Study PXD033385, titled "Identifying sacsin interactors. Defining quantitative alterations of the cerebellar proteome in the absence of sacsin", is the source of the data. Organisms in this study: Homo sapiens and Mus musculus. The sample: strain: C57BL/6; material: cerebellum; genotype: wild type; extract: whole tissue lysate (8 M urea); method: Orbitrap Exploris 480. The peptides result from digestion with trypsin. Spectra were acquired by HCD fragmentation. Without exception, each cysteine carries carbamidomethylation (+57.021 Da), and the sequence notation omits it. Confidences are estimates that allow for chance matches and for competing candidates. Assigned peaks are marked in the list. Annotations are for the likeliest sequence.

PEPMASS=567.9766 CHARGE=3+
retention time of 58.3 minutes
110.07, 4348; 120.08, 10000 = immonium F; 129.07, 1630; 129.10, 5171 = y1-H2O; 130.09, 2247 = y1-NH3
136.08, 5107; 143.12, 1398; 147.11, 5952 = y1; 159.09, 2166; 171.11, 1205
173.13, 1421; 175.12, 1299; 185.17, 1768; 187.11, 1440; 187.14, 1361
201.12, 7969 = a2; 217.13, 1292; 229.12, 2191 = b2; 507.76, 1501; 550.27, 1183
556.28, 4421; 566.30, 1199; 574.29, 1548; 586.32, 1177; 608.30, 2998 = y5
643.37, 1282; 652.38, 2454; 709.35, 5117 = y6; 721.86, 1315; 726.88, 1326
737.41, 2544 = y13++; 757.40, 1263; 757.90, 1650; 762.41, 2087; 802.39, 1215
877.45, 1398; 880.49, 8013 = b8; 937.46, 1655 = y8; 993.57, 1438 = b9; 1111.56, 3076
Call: DILRAPVDITGQFEK
Assignment confidence: good
Modifications: none; Molecular formula: C76H124N20O24; Explained intensity: 51%; Bonds covered: 6 of 14; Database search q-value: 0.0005; Neutral mass: 1700.908 Da